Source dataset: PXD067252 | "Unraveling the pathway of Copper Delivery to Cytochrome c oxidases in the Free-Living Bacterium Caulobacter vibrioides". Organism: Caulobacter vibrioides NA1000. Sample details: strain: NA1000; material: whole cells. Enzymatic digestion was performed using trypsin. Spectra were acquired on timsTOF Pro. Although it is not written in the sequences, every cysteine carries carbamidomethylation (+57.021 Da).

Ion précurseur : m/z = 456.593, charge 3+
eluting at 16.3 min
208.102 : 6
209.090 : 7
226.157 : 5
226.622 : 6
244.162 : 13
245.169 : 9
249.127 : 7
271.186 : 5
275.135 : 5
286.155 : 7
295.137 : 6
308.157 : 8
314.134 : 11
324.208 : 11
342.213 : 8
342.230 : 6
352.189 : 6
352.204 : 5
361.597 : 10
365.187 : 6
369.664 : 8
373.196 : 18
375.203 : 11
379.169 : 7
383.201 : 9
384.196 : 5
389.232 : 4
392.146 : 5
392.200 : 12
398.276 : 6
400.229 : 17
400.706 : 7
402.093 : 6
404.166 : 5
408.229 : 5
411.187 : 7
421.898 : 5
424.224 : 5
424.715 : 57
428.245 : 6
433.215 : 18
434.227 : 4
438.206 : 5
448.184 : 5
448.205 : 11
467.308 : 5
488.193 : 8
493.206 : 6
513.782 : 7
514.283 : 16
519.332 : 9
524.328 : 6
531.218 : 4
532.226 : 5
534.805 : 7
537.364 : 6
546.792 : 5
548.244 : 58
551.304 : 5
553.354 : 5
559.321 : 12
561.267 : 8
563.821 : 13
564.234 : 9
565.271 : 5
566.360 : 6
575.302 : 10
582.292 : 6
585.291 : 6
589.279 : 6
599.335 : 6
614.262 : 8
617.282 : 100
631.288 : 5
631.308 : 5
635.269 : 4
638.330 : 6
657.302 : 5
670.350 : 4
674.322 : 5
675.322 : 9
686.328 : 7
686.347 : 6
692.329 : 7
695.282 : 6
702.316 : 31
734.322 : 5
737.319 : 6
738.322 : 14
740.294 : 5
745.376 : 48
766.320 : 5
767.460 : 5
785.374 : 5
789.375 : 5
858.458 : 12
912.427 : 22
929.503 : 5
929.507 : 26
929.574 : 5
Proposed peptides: {"NKVPALKGCPQR": 0.99}
Modifications: only the fixed ones | Formula: C58H102N20O16S | Bond coverage: 6 of 11 | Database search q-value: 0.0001 | Protein: Small ribosomal subunit protein uS12 (rpsL, B8H416) | Position in protein: 19-30 | Observed mass: 1366.757 Da
What each peak is: 400.229 y(3), 617.282 y(5), 745.376 y(6), 373.196 y(6)²⁺, 858.458 y(7), 929.503 y(8), 513.782 y(9)²⁺, 342.213 b(3), 286.155 y(2)-NH3, 383.201 y(3)-NH3, 324.208 b(3)-H2O